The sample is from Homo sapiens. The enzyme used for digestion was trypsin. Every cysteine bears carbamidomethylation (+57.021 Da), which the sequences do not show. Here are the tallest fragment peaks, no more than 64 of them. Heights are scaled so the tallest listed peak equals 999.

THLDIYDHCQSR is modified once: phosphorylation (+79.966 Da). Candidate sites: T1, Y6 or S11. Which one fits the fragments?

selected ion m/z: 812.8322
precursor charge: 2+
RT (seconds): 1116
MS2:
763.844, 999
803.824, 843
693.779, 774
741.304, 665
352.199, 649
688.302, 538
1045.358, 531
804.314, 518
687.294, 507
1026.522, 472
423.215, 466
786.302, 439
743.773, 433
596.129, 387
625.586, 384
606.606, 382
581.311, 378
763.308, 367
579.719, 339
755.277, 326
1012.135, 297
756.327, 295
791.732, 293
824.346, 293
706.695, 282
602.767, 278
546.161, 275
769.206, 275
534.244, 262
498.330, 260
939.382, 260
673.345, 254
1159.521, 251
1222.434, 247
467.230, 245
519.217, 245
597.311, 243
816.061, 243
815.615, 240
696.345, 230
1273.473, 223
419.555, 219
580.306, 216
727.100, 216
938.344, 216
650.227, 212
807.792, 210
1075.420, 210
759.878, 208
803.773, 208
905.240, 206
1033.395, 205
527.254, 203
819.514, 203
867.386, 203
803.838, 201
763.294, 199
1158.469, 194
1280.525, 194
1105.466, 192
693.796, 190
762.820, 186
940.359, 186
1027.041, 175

Checked against b3 at 352.199, y10++ at 693.779 and y7 at 1045.358: Y6 fits, no fit for T1. The site that agrees with y5 at 687.294 and b8 at 1075.420 is Y6 and not S11. Assigned site Y6: THLDIY(+79.97)DHCQSR.

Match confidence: 0.99
Peak labels: 352.20 -> b3; 467.23 -> b4; 579.72 -> y8++; 580.31 -> b5; 687.29 -> y5; 693.78 -> y10++; 763.84 -> parent-H3PO4++; 803.82 -> parent-H2O++; 804.31 -> parent-NH3++; 1045.36 -> y7; 1075.42 -> b8; 1273.47 -> y9